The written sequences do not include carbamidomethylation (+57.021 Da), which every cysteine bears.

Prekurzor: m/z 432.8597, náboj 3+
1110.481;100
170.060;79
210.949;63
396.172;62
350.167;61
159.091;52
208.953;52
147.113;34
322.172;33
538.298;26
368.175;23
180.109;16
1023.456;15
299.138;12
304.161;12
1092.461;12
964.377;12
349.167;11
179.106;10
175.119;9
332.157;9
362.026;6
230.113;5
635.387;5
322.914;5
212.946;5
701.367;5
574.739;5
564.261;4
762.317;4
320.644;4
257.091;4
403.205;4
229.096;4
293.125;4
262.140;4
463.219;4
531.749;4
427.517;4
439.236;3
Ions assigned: y1 +K (147.11), y2 +D (262.14), y3 +S (349.17), y4 +N (463.22), y5 +T (564.26), y9 (1023.46), y10 +S (1110.48), y10-18 (1092.46), b5-17^2 (293.13), immonium W (159.09)
Candidate peptides:
#1 WSGRDMTNSDK (99%)
Elemental formula: C52H81N17O20S
Error: +0.6 ppm
Share of listed intensity explained: 31%
Cleavages seen: 7 of 10
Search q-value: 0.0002
Protein: Conserved secreted protein (stha-3, Q9XWS6)
Position in protein: 136-146
Observed mass: 1295.557 Da
Residues the ladder does not order: G3-M6

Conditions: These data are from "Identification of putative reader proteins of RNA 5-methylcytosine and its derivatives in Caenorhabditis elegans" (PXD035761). Sampled organism(s): Caenorhabditis elegans. Sample conditions: material: whole worm lysate, RNA bait pulldown; time: gravid adult; medium: NGM plates with E. coli HB101. Digested with trypsin. MS used: Q Exactive. Charge deconvolution was applied to those fragments whose charge was readable.